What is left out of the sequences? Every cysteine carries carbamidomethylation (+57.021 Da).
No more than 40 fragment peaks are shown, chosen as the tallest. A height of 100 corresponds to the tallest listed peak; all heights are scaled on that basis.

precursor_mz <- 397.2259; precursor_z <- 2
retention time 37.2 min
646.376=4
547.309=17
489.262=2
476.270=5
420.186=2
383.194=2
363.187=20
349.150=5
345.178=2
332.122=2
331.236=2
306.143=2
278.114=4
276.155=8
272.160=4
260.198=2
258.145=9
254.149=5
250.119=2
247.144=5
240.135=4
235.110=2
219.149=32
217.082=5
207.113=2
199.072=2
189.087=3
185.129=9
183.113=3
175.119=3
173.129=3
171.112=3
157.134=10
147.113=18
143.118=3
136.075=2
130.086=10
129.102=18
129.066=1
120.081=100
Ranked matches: {"FVALSEK": "99%"}
Chemical formula: C37H60N8O11
Theoretical neutral mass: 792.4382 Da
Explained intensity: 87%
Cleavages seen: 6 of 6
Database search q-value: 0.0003
From protein: Motility protein A (motA, F7IWN1)
Position in protein: 80-86
Precursor neutral mass: 792.437 Da
Marked peaks: 120.081 = Imm-F | 129.102 = y1-H2O | 130.086 = y1-NH3 | 143.118 = int. VA-CO | 147.113 = y1 | 157.134 = int. AL-CO | 171.112 = int. VA | 185.129 = int. AL | 189.087 = int. SE-CO | 199.072 = int. SE-H2O | 217.082 = int. SE | 219.149 = a2 | 247.144 = b2 | 254.149 = int. ALS-H2O | 258.145 = y2-H2O | 272.160 = int. ALS | 276.155 = y2 | 345.178 = y3-H2O | 363.187 = y3 | 476.270 = y4 | 547.309 = y5 | 646.376 = y6

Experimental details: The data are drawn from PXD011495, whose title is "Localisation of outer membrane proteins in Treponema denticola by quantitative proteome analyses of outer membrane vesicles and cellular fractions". Sampled organism(s): Treponema denticola ATCC 35405. Sample conditions: strain: ATCC 35405. Enzymatic digestion was performed using trypsin. Run on Q Exactive.